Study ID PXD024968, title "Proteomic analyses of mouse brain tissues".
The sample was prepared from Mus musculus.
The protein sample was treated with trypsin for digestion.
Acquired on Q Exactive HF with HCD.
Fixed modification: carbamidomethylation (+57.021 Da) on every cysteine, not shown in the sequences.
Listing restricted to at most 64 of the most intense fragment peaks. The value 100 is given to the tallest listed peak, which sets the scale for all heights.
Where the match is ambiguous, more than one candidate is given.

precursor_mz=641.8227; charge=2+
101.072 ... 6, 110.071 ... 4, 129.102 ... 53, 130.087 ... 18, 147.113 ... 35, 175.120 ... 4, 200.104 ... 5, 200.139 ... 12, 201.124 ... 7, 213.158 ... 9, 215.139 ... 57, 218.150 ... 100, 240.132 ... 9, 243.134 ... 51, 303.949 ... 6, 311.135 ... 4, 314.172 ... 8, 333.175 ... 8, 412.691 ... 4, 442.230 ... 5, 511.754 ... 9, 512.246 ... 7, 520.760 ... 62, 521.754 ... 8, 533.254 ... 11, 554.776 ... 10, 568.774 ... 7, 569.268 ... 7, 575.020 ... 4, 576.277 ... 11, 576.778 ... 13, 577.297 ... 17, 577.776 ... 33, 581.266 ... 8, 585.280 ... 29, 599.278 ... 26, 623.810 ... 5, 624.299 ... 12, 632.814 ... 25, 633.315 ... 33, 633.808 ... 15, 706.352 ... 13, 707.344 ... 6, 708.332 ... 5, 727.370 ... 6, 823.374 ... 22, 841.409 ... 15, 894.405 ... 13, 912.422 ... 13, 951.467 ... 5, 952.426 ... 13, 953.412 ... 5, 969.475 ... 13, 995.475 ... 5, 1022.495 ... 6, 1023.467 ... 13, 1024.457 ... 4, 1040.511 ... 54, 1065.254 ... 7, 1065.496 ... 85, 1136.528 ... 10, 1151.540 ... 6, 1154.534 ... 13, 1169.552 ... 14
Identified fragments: no assignments
What it could be: no peptide assigned
Measured neutral mass: 1281.631 Da